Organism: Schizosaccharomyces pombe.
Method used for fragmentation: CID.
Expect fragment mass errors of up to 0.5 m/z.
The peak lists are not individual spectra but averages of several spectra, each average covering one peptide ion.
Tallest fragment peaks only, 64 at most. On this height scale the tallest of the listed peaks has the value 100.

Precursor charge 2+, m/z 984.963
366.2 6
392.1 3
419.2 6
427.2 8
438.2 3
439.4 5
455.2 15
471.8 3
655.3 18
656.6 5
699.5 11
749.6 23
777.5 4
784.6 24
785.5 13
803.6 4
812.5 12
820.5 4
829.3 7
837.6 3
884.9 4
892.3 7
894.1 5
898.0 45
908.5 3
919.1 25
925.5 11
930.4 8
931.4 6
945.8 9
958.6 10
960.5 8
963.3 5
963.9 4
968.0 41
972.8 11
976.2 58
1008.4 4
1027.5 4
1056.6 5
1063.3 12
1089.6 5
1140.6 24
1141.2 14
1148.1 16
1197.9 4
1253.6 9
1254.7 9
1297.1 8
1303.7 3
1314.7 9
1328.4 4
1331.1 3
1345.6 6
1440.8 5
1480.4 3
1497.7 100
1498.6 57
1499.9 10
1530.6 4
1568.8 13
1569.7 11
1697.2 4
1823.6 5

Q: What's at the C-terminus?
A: Lysine, i.e. K.

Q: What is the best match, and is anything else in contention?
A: QGSQAPFLNELESEYEK [99%]

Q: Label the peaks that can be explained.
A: 439.4 = y3 | 655.3 = y5 | 784.6 = y6 | 1140.6 = y9 | 1253.6 = y10 | 1497.7 = y12 | 749.6 = y12 2+ | 1568.8 = y13 | 829.3 = b8 | 1314.7 = b12 | 1530.6 = b14 | 1008.4 = y8-H2O | 455.2 = b5-NH3 | 699.5 = b7-NH3 | 812.5 = b8-NH3 | 925.5 = b9-H2O | 976.2 = precursor-H2O 2+ | 785.5 = y6 M+1 | 1498.6 = y12 M+1 | 1569.7 = y13 M+1